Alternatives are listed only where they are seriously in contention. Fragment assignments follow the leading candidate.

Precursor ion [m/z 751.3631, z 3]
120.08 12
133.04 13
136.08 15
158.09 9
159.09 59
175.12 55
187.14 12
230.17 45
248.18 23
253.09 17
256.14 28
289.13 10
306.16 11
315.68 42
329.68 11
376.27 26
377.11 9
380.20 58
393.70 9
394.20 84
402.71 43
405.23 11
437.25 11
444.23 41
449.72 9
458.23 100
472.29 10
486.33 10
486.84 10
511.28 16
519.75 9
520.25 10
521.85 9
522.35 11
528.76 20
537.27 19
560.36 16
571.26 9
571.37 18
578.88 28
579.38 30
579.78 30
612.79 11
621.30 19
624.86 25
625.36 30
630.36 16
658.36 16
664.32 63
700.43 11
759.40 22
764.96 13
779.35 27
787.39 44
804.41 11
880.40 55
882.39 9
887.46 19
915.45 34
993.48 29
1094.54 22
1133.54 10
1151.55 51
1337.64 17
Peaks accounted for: 120.08 = immonium F | 133.04 = immonium C(cam) | 158.09 = y1-NH3+ | 159.09 = immonium W | 175.12 = y1+ | 230.17 = cleaved tag | 256.14 = b2++ | 289.13 = y2-NH3+ | 306.16 = y2+ | 329.68 = b3++ | 377.11 = int. TDC(+57.02) | 394.20 = b4++ | 405.23 = y3+ | 449.72 = b5-NH3++ | 458.23 = b5++ | 511.28 = b2+ | 571.26 = b7-NH3++ | 579.78 = b7++ | 621.30 = b8-H2O++ | 658.36 = b3+ | 664.32 = y5+ | 759.40 = a4+ | 779.35 = y6+ | 787.39 = b4+ | 880.40 = y7+ | 887.46 = a5+ | 915.45 = b5+ | 993.48 = y8+ | 1094.54 = y9+ | 1133.54 = y10-H2O+ | 1151.55 = y10+ | 1337.64 = y11+
Candidates, best first:
1. (+229.16)-SH(+57.02)FEQWGTLTDC(+57.02)VVMR - medium, 75%
Observed mass: 2251.067 Da

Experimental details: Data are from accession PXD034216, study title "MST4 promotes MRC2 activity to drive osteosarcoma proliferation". The sample material stems from Homo sapiens. Experimental condition: strain: SaOS-2; material: osteosarcoma cells; tmt mix: MST4 overexpression and empty vector control, three replicates each. Proteins were cut into peptides with trypsin. Spectra from Orbitrap Fusion, fragmentation method HCD.